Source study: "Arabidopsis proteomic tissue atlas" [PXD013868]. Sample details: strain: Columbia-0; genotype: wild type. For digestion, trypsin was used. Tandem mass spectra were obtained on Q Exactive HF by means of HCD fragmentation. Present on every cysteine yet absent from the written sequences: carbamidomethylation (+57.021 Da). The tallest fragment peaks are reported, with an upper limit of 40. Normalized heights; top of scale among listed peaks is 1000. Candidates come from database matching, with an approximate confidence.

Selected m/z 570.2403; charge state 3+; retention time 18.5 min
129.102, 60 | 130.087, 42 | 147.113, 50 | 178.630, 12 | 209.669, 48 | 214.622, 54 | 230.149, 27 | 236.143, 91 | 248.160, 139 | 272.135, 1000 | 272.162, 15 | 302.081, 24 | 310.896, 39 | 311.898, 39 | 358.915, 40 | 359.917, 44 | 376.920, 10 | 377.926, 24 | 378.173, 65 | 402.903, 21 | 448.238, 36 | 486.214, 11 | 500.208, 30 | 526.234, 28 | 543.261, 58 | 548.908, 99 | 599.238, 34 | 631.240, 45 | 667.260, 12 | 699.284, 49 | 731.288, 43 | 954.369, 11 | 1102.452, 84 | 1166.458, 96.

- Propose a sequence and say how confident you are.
  RRDDPDEDM[+15.9949]DAETK
Assignment confidence: high
Next best: none found

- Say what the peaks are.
  y1+ +K (147.113) | y2+ +T (248.160) | y4+ +AE (448.238) | y8+ (954.369) | y10+ +PD (1166.458) | b3++ +RRD (214.622) | b4+ +D (543.261) | b4++ (272.135) | b6++ +PD (378.173) | b8++ +ED (500.208) | b10++ +M[+15.9949]D (631.240) | b12++ +AE (731.288) | y1-H2O+ (129.102) | y1-NH3+ (130.087) | y2-H2O+ (230.149) | y10-CH4SO+ (1102.452) | b4-NH3+ (526.234) | parent-CH4SO+++ (548.908)

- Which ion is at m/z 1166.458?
  m/z 1166.458 represents y10+, namely the last 10 residues (PDEDMDAETK), charge 1+.